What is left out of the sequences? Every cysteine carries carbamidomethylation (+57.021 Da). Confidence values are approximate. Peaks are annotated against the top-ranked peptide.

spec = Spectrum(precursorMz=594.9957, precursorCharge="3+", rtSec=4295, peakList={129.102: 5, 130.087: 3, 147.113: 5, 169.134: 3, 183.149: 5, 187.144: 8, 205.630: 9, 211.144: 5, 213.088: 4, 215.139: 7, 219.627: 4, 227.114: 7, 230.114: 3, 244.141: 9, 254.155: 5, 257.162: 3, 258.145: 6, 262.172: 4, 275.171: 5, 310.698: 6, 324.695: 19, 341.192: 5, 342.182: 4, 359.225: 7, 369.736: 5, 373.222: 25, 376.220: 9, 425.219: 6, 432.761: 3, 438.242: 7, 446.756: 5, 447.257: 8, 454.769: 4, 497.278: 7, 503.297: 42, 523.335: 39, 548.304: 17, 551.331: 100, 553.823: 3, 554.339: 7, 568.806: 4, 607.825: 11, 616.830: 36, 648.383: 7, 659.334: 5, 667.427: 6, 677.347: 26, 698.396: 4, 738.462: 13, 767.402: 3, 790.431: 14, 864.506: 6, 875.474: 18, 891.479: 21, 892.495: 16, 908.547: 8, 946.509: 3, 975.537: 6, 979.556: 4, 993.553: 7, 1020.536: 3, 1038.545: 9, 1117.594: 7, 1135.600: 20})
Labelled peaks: 147.113 y1, 275.171 y2, 376.220 y3, 447.257 y4, 548.304 y5, 677.347 y6, 790.431 y7, 891.479 y8, 1038.545 y9, 1135.600 y10, 616.830 y11(2+), 244.141 b2, 341.192 b3, 438.242 b4, 219.627 b4(2+), 551.331 b5, 648.383 b6, 324.695 b6(2+), 373.222 b7(2+), 446.756 b8(2+), 993.553 b9, 497.278 b9(2+), 553.823 b10(2+), 129.102 y1-18, 130.087 y1-17, 257.162 y2-18, 258.145 y2-17, 659.334 y6-18, 1020.536 y9-18, 1117.594 y10-18, 607.825 y11-18(2+), 227.114 b2-17, 875.474 b8-17, 975.537 b9-18, 523.335 a5, 183.149 internal PL-28, 187.144 internal TL-28, 211.144 internal PL, 215.139 internal TL, 230.114 internal TQ, 342.182 internal PPF
Best match: SRPPLPPFTLETATQK (prob. 0.99)
Monoisotopic mass: 1781.9676 Da
Mass error: -1.3 ppm
Share of listed intensity explained: 75%
Cleavages seen: 14 of 15
Precursor neutral mass: 1781.965 Da
Probable co-eluting peptide: RNVAIIAVAPVGNYAVR (3+), giving 554.339 b5, 667.427 b6, 738.462 b7, 946.509 y9

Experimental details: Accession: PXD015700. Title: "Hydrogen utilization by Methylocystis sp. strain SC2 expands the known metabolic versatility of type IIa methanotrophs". Sample organism: Methylocystis hydrogenophila. Sample details: strain: SC2; material: cells. Protein cleavage by trypsin. The instrument in this experiment was Q Exactive.